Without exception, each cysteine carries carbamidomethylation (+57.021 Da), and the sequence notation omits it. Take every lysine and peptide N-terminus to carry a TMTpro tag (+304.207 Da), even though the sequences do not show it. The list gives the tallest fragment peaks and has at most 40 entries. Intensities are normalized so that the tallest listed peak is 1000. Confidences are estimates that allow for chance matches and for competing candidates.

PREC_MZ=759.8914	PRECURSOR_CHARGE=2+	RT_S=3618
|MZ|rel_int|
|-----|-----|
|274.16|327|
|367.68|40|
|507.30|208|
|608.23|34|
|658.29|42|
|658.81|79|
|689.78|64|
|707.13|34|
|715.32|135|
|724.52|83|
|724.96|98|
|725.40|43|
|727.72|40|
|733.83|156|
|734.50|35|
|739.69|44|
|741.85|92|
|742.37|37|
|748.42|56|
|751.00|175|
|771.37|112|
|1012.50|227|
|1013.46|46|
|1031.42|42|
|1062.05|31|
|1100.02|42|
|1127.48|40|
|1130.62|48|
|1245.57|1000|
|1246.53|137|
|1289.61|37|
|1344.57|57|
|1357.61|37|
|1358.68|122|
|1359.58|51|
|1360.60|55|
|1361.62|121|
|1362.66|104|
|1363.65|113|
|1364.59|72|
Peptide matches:
- SDTYPYVDVR | 0.99
Modifications: only the fixed ones
Chemical formula: C62[13C]7H104N14[15N]2O22
Theoretical neutral mass: 1517.7687 Da
Mass error: -0.3 ppm
Share of listed intensity explained: 57%
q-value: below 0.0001
Neutral mass: 1517.768 Da
Fragment matches: b8 = 1245.57, y2 = 274.16, y8 = 1012.50, b2 = 507.30, prec-H2O 2+ = 751.00, b8 isotope = 1246.53, b4 = 771.37, b9 = 1344.57, y6 = 748.42, b7 = 1130.62, b6 = 1031.42, y9 = 1127.48, b3 = 608.23

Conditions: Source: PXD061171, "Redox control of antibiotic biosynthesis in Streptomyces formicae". The specimen is from Streptomyces formicae. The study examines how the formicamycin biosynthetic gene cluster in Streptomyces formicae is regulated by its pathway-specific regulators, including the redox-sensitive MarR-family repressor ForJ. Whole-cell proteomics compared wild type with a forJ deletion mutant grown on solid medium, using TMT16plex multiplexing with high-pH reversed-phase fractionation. Peptides were produced with trypsin as the protease. Fragmentation was carried out by CID, with Orbitrap Eclipse as the instrument. MS2 resolution: low (0.5 m/z tolerance).